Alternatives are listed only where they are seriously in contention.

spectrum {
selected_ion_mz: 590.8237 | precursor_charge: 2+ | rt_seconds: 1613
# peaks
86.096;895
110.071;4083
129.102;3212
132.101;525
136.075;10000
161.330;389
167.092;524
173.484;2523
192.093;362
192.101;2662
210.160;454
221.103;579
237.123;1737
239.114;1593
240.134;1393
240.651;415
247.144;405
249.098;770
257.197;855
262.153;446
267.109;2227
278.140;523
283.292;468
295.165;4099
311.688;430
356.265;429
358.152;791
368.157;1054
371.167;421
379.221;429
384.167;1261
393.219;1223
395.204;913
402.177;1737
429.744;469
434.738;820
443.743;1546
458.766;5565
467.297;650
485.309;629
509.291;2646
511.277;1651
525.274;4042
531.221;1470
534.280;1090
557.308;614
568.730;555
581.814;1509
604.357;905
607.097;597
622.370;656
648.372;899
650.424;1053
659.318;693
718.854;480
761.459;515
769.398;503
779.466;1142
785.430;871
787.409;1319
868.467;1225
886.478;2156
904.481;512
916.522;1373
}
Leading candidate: YTHEKKVYL (prob. 99%)
Formula: C56H85N13O15; Error: +3.4 ppm; Share of listed intensity explained: 69%; Cleavages seen: 8 of 8; From protein: Nucleolar transcription factor 1 (UBTF, P17480); Location: 207-215; Organism: Homo sapiens; Neutral mass: 1179.633 Da
Fragment ions:
  86.096 immonium L/I
  110.071 immonium H
  132.101 y1
  136.075 immonium Y
  221.103 internal TH-H2O
  237.123 a2
  239.114 internal TH
  249.098 internal HE-H2O
  257.197 internal KK
  267.109 internal HE
  295.165 y2
  356.265 internal KKV
  368.157 internal THE
  384.167 b3-H2O
  395.204 internal HEK
  402.177 b3
  434.738 b7-H2O^2+
  443.743 b7^2+
  458.766 y7^2+
  485.309 internal EKKV
  509.291 y8^2+
  525.274 b8^2+
  531.221 b4
  581.814 p-H2O^2+
  650.424 y5
  659.318 b5
  761.459 y6-H2O
  769.398 b6-H2O
  779.466 y6
  787.409 b6
  868.467 b7-H2O
  886.478 b7
  916.522 y7

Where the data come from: The sample analysed here came from Homo sapiens. Recorded for this sample: run type: fraction series; strain: SK-N-MC expressing HLA-A*02:01; material: cells; health: Ewing sarcoma; treatment: interferon gamma; dose: 100 IU/mL; time: 24 h; extract: HLA class I peptides (bb7.2 immunoprecipitation); fraction: 5. Measurement was carried out with no protease digestion. Instrument: Orbitrap Fusion; fragmentation: HCD.